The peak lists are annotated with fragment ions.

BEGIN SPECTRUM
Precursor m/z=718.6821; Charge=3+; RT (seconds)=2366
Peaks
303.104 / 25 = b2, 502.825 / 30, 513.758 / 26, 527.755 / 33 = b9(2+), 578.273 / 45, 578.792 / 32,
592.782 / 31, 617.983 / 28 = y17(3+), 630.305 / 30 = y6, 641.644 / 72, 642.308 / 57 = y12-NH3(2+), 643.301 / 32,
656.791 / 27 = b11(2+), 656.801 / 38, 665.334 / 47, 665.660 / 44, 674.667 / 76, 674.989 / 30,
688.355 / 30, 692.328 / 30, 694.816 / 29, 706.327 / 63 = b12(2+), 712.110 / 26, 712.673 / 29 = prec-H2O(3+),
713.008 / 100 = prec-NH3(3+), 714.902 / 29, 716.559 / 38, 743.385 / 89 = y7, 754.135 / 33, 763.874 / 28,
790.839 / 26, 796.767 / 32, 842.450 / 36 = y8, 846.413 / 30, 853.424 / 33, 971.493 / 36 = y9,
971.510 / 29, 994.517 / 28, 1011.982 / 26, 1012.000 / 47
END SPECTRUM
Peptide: (+42.01)-MENAHTKTVEEVLGHFGVN (fairly high)
Formula: C93H144N26O31S
Precursor error: +1.5 ppm
Backbone bonds with an ion: 6 of 18
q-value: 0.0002
Taxon: Mus musculus
Observed mass: 2153.024 Da

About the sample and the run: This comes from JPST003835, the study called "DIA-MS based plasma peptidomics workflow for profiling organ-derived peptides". Organism(s): Mus musculus. Recorded for this sample: material: liver; extract: endogenous peptide extract. No protease was used to prepare these peptides. Instrument used: timsTOF HT.